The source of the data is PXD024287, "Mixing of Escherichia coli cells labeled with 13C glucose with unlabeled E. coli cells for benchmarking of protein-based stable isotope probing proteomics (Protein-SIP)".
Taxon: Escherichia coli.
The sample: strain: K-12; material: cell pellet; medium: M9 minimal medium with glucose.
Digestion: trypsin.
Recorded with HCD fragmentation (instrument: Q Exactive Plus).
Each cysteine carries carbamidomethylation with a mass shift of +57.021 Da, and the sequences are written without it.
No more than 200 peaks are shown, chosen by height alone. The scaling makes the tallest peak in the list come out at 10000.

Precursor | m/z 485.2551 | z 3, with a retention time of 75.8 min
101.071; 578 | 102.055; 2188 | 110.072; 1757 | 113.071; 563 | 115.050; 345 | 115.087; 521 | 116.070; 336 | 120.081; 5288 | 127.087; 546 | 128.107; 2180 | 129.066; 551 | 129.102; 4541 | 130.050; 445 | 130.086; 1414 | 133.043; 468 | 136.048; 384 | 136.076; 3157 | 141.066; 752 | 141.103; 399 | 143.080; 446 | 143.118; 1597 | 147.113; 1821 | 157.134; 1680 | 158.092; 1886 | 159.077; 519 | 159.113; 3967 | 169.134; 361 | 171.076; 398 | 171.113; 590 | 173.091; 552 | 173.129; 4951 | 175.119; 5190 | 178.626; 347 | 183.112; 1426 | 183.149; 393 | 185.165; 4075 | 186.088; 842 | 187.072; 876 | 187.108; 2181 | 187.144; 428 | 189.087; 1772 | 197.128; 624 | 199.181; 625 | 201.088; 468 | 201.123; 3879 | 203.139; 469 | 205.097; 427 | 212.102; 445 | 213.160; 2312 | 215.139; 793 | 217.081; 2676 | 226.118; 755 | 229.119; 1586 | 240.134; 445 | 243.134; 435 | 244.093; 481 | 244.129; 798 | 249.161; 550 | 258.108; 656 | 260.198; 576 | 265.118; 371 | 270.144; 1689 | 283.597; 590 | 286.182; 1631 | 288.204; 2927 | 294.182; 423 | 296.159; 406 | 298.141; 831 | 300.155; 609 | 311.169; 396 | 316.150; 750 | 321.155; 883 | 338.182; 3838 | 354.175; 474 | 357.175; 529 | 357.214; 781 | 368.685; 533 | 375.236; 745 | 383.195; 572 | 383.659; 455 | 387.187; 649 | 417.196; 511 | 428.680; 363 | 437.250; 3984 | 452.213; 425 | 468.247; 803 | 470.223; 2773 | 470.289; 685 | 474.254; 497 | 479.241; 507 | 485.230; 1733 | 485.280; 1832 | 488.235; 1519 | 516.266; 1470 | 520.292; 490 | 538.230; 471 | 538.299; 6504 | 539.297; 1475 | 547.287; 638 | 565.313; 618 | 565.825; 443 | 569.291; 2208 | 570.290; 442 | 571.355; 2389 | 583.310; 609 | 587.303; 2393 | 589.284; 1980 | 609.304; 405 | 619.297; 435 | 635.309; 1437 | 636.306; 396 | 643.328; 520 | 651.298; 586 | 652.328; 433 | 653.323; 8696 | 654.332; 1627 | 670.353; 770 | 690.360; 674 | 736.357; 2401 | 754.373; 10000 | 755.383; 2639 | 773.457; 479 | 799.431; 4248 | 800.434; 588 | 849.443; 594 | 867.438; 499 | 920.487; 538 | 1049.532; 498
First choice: VTSVEAITDTVYR (prob. 99%)
Elemental formula: C63H104N16O23 | Precursor mass error: -1.8 ppm | Share of listed intensity explained: 52% | Backbone bonds with an ion: 9 of 12 | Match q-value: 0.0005 | Protein: NAD(P)H-flavin reductase (fre, P0AEN3) | Position in protein: 8-20 | Protein's organism: Escherichia coli | Measured neutral mass: 1452.743 Da
Matched peaks:
ion	m/z
immonium E	102.055
immonium Y	136.076
y1-17	158.092
int SV-28	159.113
int TS-18	171.076
int EA-28	173.091
a2	173.129
y1	175.119
b2-18	183.112
int SV	187.108
int IT-28	187.144
int TS	189.087
int IT-18	197.128
int EA	201.088
b2	201.123
int IT	215.139
int TD	217.081
int VE	229.119
b3-18	270.144
int SVE-18	298.141
int VEA	300.155
int SVE	316.150
y2-17	321.155
y2	338.182
y6-18^2	368.685
int SVEA	387.187
int TSVE	417.196
y3	437.250
b5	516.266
y4-18	520.292
y4	538.299
y4 iso1	539.297
b6-18	569.291
b6-18 iso1	570.290
b6	587.303
y5-18	635.309
y5	653.323
y5 iso1	654.332
y6-18	736.357
y6	754.373
y7-18	849.443
y8-18	920.487
y9-18	1049.532